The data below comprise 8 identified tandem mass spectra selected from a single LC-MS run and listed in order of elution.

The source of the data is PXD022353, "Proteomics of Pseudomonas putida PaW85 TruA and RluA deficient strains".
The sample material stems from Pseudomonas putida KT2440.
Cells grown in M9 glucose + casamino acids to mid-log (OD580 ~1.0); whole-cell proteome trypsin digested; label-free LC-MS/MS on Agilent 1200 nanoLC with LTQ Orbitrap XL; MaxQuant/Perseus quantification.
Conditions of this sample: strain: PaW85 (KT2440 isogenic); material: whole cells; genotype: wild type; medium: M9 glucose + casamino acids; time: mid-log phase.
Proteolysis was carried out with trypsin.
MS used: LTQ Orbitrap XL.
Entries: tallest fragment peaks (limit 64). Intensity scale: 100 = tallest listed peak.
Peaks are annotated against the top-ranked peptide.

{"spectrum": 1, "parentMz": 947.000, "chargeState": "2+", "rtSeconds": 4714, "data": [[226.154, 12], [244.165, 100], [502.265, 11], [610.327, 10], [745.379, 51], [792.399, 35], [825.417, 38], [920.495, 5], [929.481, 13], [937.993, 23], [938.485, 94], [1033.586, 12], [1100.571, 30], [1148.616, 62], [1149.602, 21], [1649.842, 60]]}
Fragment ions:
  226.154 y2-H2O
  244.165 y2
  502.265 y5
  610.327 b11^2
  745.379 y8
  825.417 b16^2
  920.495 b8
  937.993 p-H2O^2
  938.485 p-NH3^2
  1033.586 b9
  1148.616 b10
  1649.842 b16
Potential peptides:
- RNTHQVALLDAATSGNPK, 90%
Precursor neutral mass: 1891.985 Da

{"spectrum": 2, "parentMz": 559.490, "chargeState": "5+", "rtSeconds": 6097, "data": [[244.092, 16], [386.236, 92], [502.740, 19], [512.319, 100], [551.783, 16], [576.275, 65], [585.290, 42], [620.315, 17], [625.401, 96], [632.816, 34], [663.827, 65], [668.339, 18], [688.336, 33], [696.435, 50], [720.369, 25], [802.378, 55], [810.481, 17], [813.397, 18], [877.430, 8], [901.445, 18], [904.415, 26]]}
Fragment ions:
  244.092 int. NE
  512.319 b4
  551.783 y11^2
  585.290 y18^3
  620.315 y12^2
  625.401 b5
  663.827 y13^2
  688.336 y6
  696.435 b6
  720.369 y14^2
  810.481 b7
  813.397 y16^2
  877.430 y18^2
Potential peptides:
- RLIEIANETGADAISHGATGKGNDQVR, 90%
Precursor neutral mass: 2792.414 Da

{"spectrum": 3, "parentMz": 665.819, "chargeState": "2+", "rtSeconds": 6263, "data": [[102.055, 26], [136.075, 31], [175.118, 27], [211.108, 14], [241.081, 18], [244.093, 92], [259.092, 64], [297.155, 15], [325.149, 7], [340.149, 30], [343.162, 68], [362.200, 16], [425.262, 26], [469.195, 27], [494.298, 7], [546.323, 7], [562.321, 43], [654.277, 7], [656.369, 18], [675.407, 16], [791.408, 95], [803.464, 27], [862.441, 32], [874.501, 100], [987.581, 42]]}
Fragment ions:
  102.055 immonium E
  211.108 b2
  340.149 b3
  362.200 y3
  469.195 b4
  546.323 y5
  654.277 b7
  791.408 y8
  862.441 y9
Potential peptides:
- [Gln->pyro-Glu]-QVEEAGGMAIQSK, 99%
Precursor neutral mass: 1329.623 Da
Probable co-eluting peptide: ENVIAQLHHLR (2+, m/z 665.37): y1 175.118, b2 244.093, b3 343.162, y3 425.262, y4 562.321, y5 675.407, y6 803.464, y7 874.501, y8 987.581

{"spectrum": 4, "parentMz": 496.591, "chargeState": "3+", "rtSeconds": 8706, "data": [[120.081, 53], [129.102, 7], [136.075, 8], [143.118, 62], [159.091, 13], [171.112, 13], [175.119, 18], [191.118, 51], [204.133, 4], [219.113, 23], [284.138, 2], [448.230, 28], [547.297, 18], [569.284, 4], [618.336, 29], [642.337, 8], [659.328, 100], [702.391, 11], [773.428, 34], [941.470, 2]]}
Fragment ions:
  143.118 a2
  159.091 immonium W
  171.112 b2
  175.119 y1
  448.230 y3
  547.297 y4
  569.284 int. WREP
  618.336 y5
  642.337 b5
  659.328 y10^2
  941.470 b8
Potential peptides:
- AVWREPMAVSWR, 99%
Precursor neutral mass: 1486.751 Da

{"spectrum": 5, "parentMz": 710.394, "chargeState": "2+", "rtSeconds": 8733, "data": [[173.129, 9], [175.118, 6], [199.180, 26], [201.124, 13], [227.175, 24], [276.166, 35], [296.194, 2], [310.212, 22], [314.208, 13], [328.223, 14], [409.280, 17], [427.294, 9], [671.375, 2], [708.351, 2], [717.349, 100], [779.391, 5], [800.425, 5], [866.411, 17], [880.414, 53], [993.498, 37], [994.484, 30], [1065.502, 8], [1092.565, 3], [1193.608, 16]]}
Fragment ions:
  173.129 int. TV-CO
  175.118 y1
  199.180 a2
  201.124 int. TV
  227.175 b2
  276.166 y2
  296.194 int. LTV-H2O
  310.212 b3-H2O
  314.208 int. LTV
  328.223 b3
  409.280 b4-H2O
  427.294 b4
  717.349 y7
  880.414 y8
  993.498 y9
  1092.565 y10
  1193.608 y11
Potential peptides:
- LLTVLYPATGDTR, 99%
Precursor neutral mass: 1418.773 Da

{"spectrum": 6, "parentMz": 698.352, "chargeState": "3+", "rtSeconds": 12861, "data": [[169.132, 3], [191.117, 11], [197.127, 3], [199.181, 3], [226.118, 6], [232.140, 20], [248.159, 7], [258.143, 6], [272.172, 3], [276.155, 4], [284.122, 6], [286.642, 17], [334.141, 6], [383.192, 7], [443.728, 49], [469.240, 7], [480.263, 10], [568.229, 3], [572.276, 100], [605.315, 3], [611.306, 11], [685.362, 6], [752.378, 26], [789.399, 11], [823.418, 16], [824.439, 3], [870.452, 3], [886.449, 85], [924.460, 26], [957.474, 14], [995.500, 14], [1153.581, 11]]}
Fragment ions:
  191.117 a2
  258.143 y2-H2O
  276.155 y2
  284.122 int. PGE
  334.141 b3
  383.192 int. DGIP
  443.728 y8^2
  611.306 int. PGEVLD
  789.399 y7
  886.449 y8
  1153.581 y11-H2O
Potential peptides:
- AFDAYIQIDGIPGEVLDEK, 90%
Precursor neutral mass: 2092.034 Da

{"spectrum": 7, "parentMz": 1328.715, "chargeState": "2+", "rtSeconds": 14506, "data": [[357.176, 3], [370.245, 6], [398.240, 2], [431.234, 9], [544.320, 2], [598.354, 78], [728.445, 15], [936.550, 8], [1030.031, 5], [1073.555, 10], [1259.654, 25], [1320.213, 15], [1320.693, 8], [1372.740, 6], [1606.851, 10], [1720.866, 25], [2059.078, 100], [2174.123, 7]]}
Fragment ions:
  357.176 int. QLD
  370.245 b3
  431.234 y4
  544.320 y5
  598.354 b5
  728.445 y7
  936.550 b8
  1030.031 y19^2
  1073.555 y10
  1259.654 y12
  1320.213 p-NH3^2
  1372.740 y13
  1606.851 y15
  1720.866 y16
  2059.078 y19
  2174.123 y20
Potential peptides:
- IKQLDPQINSFISVTEDLALGQAR, 85%
- anything else, 15%
Precursor neutral mass: 2655.415 Da

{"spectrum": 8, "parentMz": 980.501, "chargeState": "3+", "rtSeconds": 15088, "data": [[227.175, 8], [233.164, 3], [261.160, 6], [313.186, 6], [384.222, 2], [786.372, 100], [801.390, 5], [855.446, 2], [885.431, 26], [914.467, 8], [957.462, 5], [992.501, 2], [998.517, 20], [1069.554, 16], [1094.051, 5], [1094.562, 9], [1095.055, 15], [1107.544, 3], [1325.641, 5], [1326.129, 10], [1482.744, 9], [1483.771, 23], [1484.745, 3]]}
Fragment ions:
  313.186 b3
  384.222 b4
  786.372 y7
  801.390 b8
  885.431 y8
  914.467 b9
  998.517 y9
  1069.554 y10
  1325.641 b14-H2O
Potential peptides:
- ALQAGC[Carbamidomethyl]TVIDLSGGLDDALALVPEANAER, 90%
Precursor neutral mass: 2938.481 Da